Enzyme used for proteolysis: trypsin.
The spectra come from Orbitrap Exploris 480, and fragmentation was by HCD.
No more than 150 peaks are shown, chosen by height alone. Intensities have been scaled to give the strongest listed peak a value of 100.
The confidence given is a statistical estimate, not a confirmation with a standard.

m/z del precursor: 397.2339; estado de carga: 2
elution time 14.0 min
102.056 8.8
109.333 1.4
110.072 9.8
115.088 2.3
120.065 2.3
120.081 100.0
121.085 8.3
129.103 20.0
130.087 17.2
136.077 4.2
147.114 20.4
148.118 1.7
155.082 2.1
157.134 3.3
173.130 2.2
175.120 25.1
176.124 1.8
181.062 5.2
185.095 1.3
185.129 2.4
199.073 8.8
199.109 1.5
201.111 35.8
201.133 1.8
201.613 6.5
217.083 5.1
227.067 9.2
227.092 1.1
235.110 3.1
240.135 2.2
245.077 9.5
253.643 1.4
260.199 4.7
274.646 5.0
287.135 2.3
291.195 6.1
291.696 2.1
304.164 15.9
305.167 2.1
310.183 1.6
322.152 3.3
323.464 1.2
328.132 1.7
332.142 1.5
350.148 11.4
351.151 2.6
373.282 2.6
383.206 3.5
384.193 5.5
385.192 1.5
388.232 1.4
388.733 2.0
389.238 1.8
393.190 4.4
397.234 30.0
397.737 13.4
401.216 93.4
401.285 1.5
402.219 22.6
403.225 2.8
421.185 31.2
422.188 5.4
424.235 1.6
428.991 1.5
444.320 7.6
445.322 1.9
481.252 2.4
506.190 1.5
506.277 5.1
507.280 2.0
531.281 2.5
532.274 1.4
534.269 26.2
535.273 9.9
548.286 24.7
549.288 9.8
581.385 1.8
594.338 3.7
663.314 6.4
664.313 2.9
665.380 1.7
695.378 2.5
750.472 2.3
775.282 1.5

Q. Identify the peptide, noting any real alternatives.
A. [-17.0265]-QTHALIK
Certainty: 0.99
Could also be: -

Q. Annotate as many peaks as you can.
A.
y1: 147.114
y2: 260.199
y3: 373.282
y4: 444.320
y5: 581.385
y5 2+: 291.195
b3: 350.148
b4: 421.185
b5: 534.269
y1-H2O: 129.103
y1-NH3: 130.087
a2: 185.095
a3: 322.152
a4: 393.190
a5: 506.277
p-H2O 2+: 388.232
p 2+: 397.234
imm(H): 110.072
y1 M+1: 148.118
y5 2+ M+1: 291.696
b3 M+1: 351.151
p 2+ M+1: 397.737
b4 M+1: 422.188
y4 M+1: 445.322
a5 M+1: 507.280
b5 M+1: 535.273

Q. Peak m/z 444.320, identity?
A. m/z 444.320 is identified as y4, representing the last 4 residues (ALIK), charge 1+.

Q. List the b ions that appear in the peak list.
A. b3, b4 and b5.